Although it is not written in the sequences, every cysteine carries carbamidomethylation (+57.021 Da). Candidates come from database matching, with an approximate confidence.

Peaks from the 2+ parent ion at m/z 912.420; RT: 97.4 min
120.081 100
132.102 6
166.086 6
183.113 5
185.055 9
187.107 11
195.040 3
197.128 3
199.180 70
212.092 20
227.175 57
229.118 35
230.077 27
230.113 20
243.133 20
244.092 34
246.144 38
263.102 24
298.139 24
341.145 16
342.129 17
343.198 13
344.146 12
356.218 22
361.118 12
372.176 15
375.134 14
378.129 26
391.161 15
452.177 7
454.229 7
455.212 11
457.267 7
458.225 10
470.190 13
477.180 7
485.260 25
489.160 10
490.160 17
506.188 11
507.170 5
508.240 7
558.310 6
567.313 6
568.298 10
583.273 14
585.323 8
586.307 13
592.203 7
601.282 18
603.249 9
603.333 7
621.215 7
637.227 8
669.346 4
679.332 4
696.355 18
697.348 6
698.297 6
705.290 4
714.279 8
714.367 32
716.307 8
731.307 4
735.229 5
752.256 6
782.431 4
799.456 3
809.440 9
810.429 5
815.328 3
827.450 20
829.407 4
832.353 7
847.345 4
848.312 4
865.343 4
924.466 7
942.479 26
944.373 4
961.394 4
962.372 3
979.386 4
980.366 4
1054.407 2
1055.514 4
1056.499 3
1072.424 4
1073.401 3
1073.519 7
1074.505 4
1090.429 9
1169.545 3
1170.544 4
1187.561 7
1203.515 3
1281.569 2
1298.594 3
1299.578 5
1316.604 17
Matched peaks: 132.10: y1; 246.14: y2; 508.24: y4; 227.18: b2; 356.22: b3; 485.26: b4; 586.31: b5; 714.37: b6; 827.45: b7; 942.48: b8; 1073.52: b9; 1187.56: b10; 1316.60: b11; 229.12: y2-NH3; 344.15: y3-NH3; 865.34: y7-NH3; 979.39: y8-H2O; 980.37: y8-NH3; 568.30: b5-H2O; 696.36: b6-H2O; 809.44: b7-H2O; 810.43: b7-NH3; 924.47: b8-H2O; 1055.51: b9-H2O; 1056.50: b9-NH3; 1169.55: b10-H2O; 1170.54: b10-NH3; 1298.59: b11-H2O; 1299.58: b11-NH3; 199.18: a2; 457.27: a4; 558.31: a5; 799.46: a7; 230.08: int. DN; 230.11: int. TQ; 243.13: int. LE; 244.09: int. NE; 263.10: int. FD; 343.20: int. TQL; 361.12: int. DMN; 372.18: int. LEE; 375.13: int. MNE; 391.16: int. NEF; 458.23: int. TQLD; 490.16: int. DMNE; 506.19: int. NEFD; 120.08: immonium F
Proposed peptide: LLEETQLDMNEFDNL
Assignment confidence: 99%
Alternative assignments: n/a
Molecular formula: C78H122N18O30S
Organism: Homo sapiens
Measured neutral mass: 1822.825 Da

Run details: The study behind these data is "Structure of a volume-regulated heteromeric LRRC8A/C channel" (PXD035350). Species in the dataset: Homo sapiens and Mus musculus. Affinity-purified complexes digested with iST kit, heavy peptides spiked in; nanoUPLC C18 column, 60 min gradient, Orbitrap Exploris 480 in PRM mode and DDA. Digestion enzyme: trypsin. Spectra from Orbitrap Exploris 480.